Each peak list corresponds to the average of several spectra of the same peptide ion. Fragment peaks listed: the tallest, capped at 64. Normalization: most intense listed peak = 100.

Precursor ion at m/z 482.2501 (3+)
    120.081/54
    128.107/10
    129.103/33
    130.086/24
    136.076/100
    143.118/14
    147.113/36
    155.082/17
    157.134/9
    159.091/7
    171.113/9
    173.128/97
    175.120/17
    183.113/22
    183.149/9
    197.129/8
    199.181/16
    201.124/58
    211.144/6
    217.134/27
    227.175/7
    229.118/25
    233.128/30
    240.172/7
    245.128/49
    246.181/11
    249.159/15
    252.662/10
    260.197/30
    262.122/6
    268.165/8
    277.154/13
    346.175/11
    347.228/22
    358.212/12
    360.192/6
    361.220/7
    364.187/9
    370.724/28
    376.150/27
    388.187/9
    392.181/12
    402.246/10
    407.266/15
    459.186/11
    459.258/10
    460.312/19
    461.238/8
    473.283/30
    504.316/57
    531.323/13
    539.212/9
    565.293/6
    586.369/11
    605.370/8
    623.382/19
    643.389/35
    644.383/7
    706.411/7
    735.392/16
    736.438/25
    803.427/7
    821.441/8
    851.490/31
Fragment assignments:
147.113 → y1
260.197 → y2
407.266 → y3
504.316 → y4
252.662 → y4(2+)
605.370 → y5
706.411 → y6
821.441 → y7
201.124 → b2
364.187 → b3
461.238 → b4
129.103 → y1-H2O
130.086 → y1-NH3
803.427 → y7-H2O
183.113 → b2-H2O
346.175 → b3-H2O
173.128 → a2
217.134 → internal PF-CO
245.128 → internal PF
358.212 → internal PFI
360.192 → internal VYP
376.150 → internal PYD
459.258 → internal TPFI
539.212 → internal YPYD
120.081 → imm F
136.076 → imm Y
Top candidate: TVYPYDTTPFIK (99%)
Modified residues: none | Formula: C70H101N13O20 | Monoisotopic mass: 1443.7286 Da | Bond coverage: 10 of 11 | Stretches of unproven order: T1-V2

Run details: Sample organism: Escherichia coli. Fragmentation type: HCD.